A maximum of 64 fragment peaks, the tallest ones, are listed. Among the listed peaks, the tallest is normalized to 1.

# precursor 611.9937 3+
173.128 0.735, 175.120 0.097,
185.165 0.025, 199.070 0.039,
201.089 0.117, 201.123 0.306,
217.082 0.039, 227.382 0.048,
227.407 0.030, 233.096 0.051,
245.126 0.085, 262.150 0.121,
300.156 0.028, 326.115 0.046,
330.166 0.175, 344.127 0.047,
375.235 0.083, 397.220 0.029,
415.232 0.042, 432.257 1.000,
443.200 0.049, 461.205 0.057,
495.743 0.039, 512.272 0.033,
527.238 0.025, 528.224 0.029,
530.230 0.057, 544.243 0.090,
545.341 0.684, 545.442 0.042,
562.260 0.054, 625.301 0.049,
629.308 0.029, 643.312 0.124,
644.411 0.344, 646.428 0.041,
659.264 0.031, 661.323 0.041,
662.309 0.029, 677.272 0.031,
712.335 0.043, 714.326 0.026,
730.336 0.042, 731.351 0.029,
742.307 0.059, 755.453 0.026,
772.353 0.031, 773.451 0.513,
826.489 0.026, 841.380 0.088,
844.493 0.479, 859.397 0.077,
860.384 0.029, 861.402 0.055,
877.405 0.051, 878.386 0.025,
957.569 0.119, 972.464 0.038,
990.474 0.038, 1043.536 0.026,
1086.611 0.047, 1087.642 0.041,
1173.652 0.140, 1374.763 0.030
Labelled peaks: 175.120 [y1], 262.150 [y2], 375.235 [y3], 432.257 [y4], 545.341 [y5], 644.411 [y6], 773.451 [y7], 844.493 [y8], 957.569 [y9], 1086.611 [y10], 1173.652 [y11], 201.123 [b2], 330.166 [b3], 461.205 [b4], 562.260 [b5], 661.323 [b6], 877.405 [b8], 990.474 [b9], 245.126 [y2-NH3], 415.232 [y4-NH3], 755.453 [y7-H2O], 826.489 [y8-H2O], 443.200 [b4-H2O], 544.243 [b5-H2O], 643.312 [b6-H2O], 730.336 [b7-H2O], 859.397 [b8-H2O], 972.464 [b9-H2O], 173.128 [a2], 199.070 [internal SE-H2O], 201.089 [internal AE], 217.082 [internal SE], 233.096 [internal MT], 300.156 [internal AEV]
Plausible peptides: {"SIEMTVSEIAEVLGLSR": "confident"}
PTMs: none | Calculated monoisotopic mass: 1832.9554 Da | Bond coverage: 15 of 16 | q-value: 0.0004 | Organism: Streptococcus pneumoniae | Observed mass: 1832.959 Da | Residues whose order the peaks leave open: S1-I2

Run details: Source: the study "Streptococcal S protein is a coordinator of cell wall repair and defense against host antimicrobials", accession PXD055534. Sample origin: Streptococcus pneumoniae D39. Proteins were cut into peptides with trypsin. Data acquired on Orbitrap Exploris 480.